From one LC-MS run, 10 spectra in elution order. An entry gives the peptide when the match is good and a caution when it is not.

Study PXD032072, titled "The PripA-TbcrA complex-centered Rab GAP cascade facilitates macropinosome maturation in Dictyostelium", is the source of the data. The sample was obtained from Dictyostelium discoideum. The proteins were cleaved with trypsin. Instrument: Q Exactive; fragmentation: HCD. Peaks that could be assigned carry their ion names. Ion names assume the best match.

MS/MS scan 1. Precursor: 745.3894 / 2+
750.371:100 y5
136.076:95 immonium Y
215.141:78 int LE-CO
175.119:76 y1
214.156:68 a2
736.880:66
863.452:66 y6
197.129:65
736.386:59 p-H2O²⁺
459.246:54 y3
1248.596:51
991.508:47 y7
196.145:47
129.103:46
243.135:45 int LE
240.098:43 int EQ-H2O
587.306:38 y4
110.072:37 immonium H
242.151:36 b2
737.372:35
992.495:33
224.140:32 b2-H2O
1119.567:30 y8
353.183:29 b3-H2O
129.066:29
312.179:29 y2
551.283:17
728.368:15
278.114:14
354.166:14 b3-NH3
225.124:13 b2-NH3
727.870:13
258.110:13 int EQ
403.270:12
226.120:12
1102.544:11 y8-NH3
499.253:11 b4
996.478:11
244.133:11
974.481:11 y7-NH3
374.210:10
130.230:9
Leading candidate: QLEQQLYQFHR - very strong
Source protein: PH domain-containing protein DDB_G0275795 (DDB_G0275795, Q1ZXL0)
Position in protein: 719-729
Cleavage: one end was not made by the enzyme
Order taken from the database: Q1-L2

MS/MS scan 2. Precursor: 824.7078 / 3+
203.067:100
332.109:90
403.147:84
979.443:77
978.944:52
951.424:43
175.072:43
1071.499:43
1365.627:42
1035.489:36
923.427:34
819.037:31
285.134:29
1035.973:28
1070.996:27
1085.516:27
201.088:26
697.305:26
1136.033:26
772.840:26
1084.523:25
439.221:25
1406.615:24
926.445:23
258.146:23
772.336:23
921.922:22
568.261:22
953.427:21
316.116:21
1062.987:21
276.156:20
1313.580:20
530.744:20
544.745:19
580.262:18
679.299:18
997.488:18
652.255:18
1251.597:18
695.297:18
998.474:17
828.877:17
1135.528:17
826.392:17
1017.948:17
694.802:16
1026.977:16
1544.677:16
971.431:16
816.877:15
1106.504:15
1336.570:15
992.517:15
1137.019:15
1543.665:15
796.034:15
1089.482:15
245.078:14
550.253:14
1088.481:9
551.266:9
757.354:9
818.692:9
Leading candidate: unidentified

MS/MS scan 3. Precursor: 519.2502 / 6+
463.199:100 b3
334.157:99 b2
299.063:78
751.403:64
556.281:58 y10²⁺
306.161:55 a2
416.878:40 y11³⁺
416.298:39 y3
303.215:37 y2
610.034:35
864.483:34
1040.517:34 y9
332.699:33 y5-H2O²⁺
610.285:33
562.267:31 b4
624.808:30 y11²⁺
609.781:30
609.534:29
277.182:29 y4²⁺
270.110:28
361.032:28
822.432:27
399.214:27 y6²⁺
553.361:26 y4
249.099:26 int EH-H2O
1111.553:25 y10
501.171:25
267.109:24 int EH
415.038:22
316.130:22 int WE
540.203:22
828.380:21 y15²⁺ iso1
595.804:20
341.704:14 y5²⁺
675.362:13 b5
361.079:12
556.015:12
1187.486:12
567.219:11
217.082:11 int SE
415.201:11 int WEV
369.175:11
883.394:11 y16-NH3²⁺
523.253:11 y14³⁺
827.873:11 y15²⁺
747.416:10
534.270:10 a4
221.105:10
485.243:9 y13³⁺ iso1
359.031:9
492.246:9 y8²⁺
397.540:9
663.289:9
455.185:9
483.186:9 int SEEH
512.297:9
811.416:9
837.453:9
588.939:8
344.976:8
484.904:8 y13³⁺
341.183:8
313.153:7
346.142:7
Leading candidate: FWEVISEEHGIQSDGFHAGGEDEHLKR via the M+1 peak - strong
Source protein: Tubulin beta chain (tubB, P32256)
Position in protein: 20-46
Order taken from the database: F1-W2, S6-Q12, G15-F16, G20-E21, K26-R27

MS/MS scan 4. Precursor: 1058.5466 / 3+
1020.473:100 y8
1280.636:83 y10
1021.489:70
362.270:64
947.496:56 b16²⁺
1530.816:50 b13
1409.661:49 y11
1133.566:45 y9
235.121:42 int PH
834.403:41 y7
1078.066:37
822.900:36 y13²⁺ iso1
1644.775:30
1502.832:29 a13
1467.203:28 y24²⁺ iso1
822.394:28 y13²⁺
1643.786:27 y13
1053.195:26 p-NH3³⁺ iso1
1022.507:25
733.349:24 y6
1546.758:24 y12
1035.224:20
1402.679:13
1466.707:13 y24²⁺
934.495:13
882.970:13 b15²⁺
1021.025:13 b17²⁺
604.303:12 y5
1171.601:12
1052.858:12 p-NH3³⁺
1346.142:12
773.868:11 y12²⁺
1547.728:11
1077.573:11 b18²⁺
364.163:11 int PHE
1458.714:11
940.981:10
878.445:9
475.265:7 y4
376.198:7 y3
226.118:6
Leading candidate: IKELESSRPVE(+14.02)TFPHEFLWTEEVNSR - very weak; IKE(+14.02)LESSRPVETFPHEFLWTEEVNSR - very weak; IKELE(+14.02)SSRPVETFPHEFLWTEEVNSR - very weak

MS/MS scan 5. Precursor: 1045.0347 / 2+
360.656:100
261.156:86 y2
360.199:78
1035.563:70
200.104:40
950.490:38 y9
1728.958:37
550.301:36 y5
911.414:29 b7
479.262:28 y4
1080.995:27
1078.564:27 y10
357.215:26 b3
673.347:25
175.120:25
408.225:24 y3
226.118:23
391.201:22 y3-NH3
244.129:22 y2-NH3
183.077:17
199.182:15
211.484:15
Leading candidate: IKDFEDYVQSVDVAAFNK via the M+1 peak - strong
Source protein: Elongation factor 1-beta (efa1B, Q9GRF8)
Position in protein: 198-215
Order taken from the database: I1-D3, F4-Y7, S10-V13, N17-K18

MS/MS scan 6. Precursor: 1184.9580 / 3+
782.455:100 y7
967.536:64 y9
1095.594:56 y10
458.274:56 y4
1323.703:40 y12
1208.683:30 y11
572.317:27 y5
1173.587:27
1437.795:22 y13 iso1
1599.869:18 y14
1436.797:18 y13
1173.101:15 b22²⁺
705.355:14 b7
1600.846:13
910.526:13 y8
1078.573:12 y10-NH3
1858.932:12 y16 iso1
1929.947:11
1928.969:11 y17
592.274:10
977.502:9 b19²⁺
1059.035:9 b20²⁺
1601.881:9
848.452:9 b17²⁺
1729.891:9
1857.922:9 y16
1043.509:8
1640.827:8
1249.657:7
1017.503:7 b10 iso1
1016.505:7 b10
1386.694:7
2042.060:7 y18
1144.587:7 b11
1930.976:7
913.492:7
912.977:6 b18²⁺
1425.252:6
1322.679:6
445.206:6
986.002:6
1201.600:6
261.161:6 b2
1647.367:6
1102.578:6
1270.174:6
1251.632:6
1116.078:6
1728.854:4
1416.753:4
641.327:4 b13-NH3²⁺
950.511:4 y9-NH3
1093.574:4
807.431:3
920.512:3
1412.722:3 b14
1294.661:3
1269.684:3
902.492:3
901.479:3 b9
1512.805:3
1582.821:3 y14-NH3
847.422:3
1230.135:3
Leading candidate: IFN(+0.98)GSGKPVDKGPNVLAEEYLDIQGQPINPSVR - strong
Source protein: V-type proton ATPase subunit B (vatB, Q76NU1)
Position in protein: 107-139
Order taken from the database: I1-F2, N3-K7, P8-V9, G12-N14, P27-I28, P30-R33

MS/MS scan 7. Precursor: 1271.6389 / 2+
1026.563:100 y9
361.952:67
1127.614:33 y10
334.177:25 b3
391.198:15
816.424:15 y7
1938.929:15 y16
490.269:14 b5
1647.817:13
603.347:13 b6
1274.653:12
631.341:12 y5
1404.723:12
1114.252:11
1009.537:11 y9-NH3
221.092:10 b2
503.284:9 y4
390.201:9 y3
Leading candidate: GYIVGIYENEEFTPLGQQLNEK via the M+1 peak - strong
Source protein: Cytosol aminopeptidase (lap, Q5V9F0)
Position in protein: 37-58
Order taken from the database: G1-Y2, V4-G5, Y7-F12, P14-L15, G16-Q17, N20-K22

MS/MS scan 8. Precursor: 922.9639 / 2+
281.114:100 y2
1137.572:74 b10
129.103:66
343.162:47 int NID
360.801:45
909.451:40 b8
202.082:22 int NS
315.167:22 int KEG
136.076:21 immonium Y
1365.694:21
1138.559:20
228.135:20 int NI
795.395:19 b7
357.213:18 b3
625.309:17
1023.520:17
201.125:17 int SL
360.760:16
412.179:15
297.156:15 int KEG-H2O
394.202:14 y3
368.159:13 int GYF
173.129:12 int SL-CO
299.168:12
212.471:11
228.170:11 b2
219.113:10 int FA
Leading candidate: VKEGYFANIDINSLFD - strong
Source protein: PH domain-containing protein DDB_G0275795 (DDB_G0275795, Q1ZXL0)
Position in protein: 770-785
Cleavage: one end was not made by the enzyme
Order taken from the database: V1-K2, G4-A7, I9-D10, I11-S13, F15-D16

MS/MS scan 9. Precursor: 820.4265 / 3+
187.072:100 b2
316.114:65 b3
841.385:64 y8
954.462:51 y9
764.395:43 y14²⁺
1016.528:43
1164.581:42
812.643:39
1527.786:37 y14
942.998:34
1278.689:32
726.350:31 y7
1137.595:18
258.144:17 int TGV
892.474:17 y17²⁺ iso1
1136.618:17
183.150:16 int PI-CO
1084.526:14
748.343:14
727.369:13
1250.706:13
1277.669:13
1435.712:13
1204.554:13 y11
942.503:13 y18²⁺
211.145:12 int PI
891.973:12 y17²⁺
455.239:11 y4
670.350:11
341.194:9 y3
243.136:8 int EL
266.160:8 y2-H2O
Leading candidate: GEELFTGVVPILVELDGDVNGHK with a sodium ion in place of a proton (+21.982 Da) (unlocalised) - strong
Source protein: Green fluorescent protein (GFP, P42212)
Position in protein: 4-26

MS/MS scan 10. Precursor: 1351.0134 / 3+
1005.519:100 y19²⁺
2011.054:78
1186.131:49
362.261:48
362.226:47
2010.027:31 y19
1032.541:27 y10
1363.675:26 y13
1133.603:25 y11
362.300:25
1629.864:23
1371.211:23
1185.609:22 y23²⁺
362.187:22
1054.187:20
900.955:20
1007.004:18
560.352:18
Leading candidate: TSQNSEFMNSLAELQGFGVPLEGLHTETGPGVYEAAIR via the M+1 peak - weak